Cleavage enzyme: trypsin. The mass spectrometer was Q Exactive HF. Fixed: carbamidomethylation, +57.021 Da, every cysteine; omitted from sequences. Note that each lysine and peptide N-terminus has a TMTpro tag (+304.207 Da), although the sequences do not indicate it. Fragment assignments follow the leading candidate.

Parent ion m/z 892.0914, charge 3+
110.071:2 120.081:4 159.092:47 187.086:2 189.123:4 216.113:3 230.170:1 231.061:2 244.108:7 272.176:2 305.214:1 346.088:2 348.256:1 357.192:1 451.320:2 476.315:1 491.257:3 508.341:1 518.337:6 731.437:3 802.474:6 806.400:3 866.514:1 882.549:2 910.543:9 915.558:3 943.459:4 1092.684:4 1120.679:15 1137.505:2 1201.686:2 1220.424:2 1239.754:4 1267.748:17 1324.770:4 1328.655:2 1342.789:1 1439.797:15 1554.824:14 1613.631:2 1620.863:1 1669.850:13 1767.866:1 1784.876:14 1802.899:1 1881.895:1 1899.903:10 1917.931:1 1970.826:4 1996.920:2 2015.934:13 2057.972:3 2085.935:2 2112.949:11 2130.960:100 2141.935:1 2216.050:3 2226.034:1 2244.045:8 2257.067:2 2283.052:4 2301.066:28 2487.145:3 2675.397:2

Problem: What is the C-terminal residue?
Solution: G, that is, glycine.

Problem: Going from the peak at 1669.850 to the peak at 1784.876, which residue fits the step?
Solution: The interval measures 115.026 and matches aspartate (D), residue mass 115.027.

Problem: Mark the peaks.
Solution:
y2 +LG: 189.123
b2 +GR: 518.337
b6: 910.543
b8 +PL: 1120.679
b9 +F: 1267.748
b10 +G: 1324.770
b11 +D: 1439.797
b12 +D: 1554.824
b13 +D: 1669.850
b14 +D: 1784.876
b15 +D: 1899.903
y3-H2O: 357.192
b14-NH3: 1767.866
b15-H2O: 1881.895
b16-H2O: 1996.920
b17-NH3: 2112.949
b18-NH3: 2226.034
b19-NH3: 2283.052
a6: 882.549
a8: 1092.684
a9: 1239.754
int(GW-CO): 216.113
int(DD): 231.061
int(GW): 244.108
int(DDD): 346.088
imm(F): 120.081
imm(W): 159.092
intact tag: 305.214

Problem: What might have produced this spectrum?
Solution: GRPPPTPLFGDDDDDDDIGWLG
Confidence in the match: 99%

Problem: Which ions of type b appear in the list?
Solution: b2, b6, b8, b9, b10, b11, b12, b13, b14 and b15.

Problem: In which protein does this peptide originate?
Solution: peptidylprolyl isomerase (Fkbp15, A0A8I6A7U0), residues 1194 to 1215.

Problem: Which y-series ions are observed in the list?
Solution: y2.

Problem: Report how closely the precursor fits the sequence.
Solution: Calculated m/z 892.0913 implies an error of +0.2 ppm.